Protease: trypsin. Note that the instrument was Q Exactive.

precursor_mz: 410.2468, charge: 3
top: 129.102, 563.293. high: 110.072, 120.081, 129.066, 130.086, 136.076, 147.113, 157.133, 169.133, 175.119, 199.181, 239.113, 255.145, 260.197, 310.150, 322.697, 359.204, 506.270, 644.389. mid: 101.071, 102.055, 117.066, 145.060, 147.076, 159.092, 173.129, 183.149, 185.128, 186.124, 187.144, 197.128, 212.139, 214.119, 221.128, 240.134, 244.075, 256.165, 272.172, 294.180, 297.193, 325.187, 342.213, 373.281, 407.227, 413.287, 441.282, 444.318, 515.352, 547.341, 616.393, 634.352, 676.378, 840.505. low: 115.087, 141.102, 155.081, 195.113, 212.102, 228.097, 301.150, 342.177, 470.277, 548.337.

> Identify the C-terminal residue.
Lysine, i.e. K.

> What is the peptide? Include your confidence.
KVNVDGTAAIIK, 0.99

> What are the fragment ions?
129.102 [y1-H2O] | 130.086 [y1-NH3] | 147.113 [y1] | 187.144 [y3++] | 212.139 [b4-H2O++] | 260.197 [y2] | 325.187 [b3-NH3] | 342.213 [b3] | 373.281 [y3] | 413.287 [a4] | 441.282 [b4] | 444.318 [y4] | 515.352 [y5]